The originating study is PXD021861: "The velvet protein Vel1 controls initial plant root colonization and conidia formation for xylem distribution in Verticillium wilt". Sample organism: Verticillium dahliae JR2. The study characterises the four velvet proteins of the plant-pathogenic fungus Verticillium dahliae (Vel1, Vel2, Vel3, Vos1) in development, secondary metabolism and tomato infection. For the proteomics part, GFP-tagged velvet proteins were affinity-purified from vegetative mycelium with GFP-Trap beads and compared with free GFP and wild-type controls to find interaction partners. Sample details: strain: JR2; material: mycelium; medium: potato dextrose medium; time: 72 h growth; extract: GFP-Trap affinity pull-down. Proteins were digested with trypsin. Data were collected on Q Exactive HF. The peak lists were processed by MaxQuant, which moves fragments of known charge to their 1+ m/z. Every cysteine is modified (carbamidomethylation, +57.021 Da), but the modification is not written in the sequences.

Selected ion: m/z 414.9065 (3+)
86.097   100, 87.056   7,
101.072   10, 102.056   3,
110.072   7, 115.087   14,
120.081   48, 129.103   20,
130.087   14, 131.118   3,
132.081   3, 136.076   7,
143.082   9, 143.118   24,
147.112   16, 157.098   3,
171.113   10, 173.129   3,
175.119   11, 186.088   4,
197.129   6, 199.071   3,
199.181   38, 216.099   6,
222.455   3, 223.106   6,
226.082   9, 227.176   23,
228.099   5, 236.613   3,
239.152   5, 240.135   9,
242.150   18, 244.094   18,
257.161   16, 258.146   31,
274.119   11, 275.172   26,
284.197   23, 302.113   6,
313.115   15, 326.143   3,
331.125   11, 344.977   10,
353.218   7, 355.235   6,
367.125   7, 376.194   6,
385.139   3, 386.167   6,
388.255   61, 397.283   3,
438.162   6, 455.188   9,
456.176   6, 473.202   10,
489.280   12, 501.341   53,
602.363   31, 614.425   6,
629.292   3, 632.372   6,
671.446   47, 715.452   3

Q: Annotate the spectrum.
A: 147.112 y(1) +K, 275.172 y(2) +Q, 388.255 y(3) +L, 501.341 y(4) +I, 614.425 y(5) +L, 671.446 y(6) +G, 143.082 b(2) +AA, 386.167 b(4) +NE, 473.202 b(5) +S, 629.292 b(7) +VG, 129.103 y(1)-H2O, 130.087 y(1)-NH3, 257.161 y(2)-H2O, 258.146 y(2)-NH3, 455.188 b(5)-H2O, 456.176 b(5)-NH3, 115.087 a(2), 143.118 int. GL-CO, 157.098 int. VG, 171.113 int. GL, 186.088 int. AN, 199.181 int. LI-CO, 216.099 int. NE-CO, 226.082 int. NE-H2O, 227.176 int. LI, 242.150 int. LQ, 244.094 int. NE, 284.197 int. GLI, 313.115 int. NES-H2O, 331.125 int. NES, 355.235 int. ILQ, 397.283 int. GLIL, 86.097 immonium L/I, 87.056 immonium N, 101.072 immonium Q, 102.056 immonium E

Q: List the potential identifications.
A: AANESVGLILQK
Estimated probability: 99%

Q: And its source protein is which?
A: UDP-N-acetylglucosamine diphosphorylase (BJF96_g807, A0A2J8F5S4), residues 310 to 321.